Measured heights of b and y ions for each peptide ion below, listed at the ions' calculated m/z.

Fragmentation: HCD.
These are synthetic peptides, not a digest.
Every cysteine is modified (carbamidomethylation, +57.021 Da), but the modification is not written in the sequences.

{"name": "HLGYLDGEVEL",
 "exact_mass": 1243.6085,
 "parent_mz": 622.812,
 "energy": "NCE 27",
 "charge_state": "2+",
 "peak_list": [[132.10,210,"y1"],[251.15,20,"b2"],[261.14,120,"y2"],[360.21,40,"y3"],[378.69,30,"b7++"],[443.21,60,"b8++"],[471.24,40,"b4"],[492.74,40,"b9++"],[584.32,100,"b5"],[699.35,140,"b6"],[756.37,90,"b7"],[885.41,999,"b8"],[984.48,779,"b9"],[1113.52,340,"b10"]]}

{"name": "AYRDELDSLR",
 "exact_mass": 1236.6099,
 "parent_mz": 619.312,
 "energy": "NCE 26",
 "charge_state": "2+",
 "peak_list": [[175.12,240,"y1"],[288.20,30,"y2"],[375.24,999,"y3"],[391.21,70,"b3"],[490.26,30,"y4"],[506.24,130,"b4"],[603.35,100,"y5"],[635.28,100,"b5"],[732.39,100,"y6"],[748.36,30,"b6"],[847.42,130,"y7"],[863.39,959,"b7"],[950.42,80,"b8"],[1063.51,200,"b9"]]}

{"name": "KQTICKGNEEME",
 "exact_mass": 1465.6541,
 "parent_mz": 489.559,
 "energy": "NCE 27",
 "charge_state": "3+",
 "peak_list": [[148.06,999,"y1"],[257.16,60,"b2"],[279.10,240,"y2"],[358.21,60,"b3"],[465.74,70,"b8++"],[471.29,200,"b4"],[530.27,280,"b9++"],[594.79,749,"b10++"],[631.32,100,"b5"],[660.31,420,"b11++"]]}

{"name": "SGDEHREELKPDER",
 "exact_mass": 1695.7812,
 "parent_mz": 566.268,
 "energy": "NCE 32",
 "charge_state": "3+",
 "peak_list": [[145.06,68,"b2"],[175.12,114,"y1"],[258.62,114,"y4++"],[260.09,68,"b3"],[304.16,999,"y2"],[322.67,45,"y5++"],[379.21,68,"y6++"],[406.17,45,"b7++"],[419.19,23,"y3"],[470.69,272,"b8++"],[516.24,772,"y4"],[526.19,23,"b5"],[527.23,159,"b9++"],[586.31,91,"y9++"],[591.28,386,"b10++"],[644.34,91,"y5"],[654.84,159,"y10++"],[682.29,23,"b6"],[697.32,568,"b12++"],[719.36,91,"y11++"],[757.42,45,"y6"],[761.84,23,"b13++"],[776.87,136,"y12++"],[805.38,91,"y13++"],[811.33,45,"b7"],[940.38,204,"b8"],[1053.46,204,"b9"],[1181.55,45,"b10"]]}

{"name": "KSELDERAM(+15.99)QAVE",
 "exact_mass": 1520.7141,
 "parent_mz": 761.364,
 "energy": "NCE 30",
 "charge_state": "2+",
 "peak_list": [[148.06,104,"y1"],[216.13,83,"b2"],[247.13,125,"y2"],[345.18,62,"b3"],[446.22,42,"y4"],[458.26,62,"b4"],[538.76,83,"b9++"],[573.29,187,"b5"],[589.28,21,"y10++"],[602.78,291,"b10++"],[638.30,999,"b11++"],[687.84,770,"b12++"],[820.40,42,"y7"],[858.43,42,"b7"],[929.47,42,"b8"],[949.44,146,"y8"],[1064.47,125,"y9"],[1076.50,62,"b9"],[1177.55,83,"y10"],[1204.56,21,"b10"],[1275.60,42,"b11"],[1306.59,62,"y11"],[1393.63,104,"y12"]]}

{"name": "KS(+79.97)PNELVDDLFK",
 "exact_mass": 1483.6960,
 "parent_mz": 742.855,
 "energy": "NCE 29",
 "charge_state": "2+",
 "peak_list": [[147.11,270,"y1"],[294.18,340,"y2"],[296.10,509,"b2"],[407.27,250,"y3"],[507.20,50,"b4"],[522.29,290,"y4"],[539.73,70,"b9++"],[595.31,220,"y10++"],[636.24,60,"b5"],[637.32,260,"y5"],[678.81,30,"y11++"],[736.39,270,"y6"],[749.32,60,"b6"],[848.39,80,"b7"],[849.47,250,"y7"],[963.42,140,"b8"],[978.51,200,"y8"],[1078.45,200,"b9"],[1092.56,70,"y9"],[1189.61,999,"y10"],[1191.53,150,"b10"],[1338.60,110,"b11"],[1356.61,90,"y11"]]}

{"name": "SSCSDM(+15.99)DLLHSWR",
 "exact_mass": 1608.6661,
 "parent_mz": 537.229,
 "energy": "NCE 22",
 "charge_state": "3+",
 "peak_list": [[175.07,220,"b2"],[175.12,20,"y1"],[293.15,40,"y4++"],[335.10,50,"b3"],[361.20,20,"y2"],[406.23,40,"y6++"],[448.23,50,"y3"],[463.75,30,"y7++"],[585.29,80,"y4"],[594.78,210,"y9++"],[638.29,889,"y10++"],[698.37,30,"y5"],[718.31,999,"y11++"],[761.82,70,"y12++"]]}

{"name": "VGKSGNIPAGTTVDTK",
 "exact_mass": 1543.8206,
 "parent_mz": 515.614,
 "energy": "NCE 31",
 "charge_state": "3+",
 "peak_list": [[147.11,110,"y1"],[157.10,20,"b2"],[248.16,260,"y2"],[285.19,50,"b3"],[328.69,20,"b7++"],[363.19,100,"y3"],[377.22,50,"b8++"],[445.23,999,"y9++"],[462.26,80,"y4"],[543.29,569,"b6"],[563.30,130,"y5"],[656.37,719,"b7"],[664.35,120,"y6"],[721.37,579,"y7"],[723.38,60,"y15++"],[792.41,559,"y8"],[889.46,699,"y9"]]}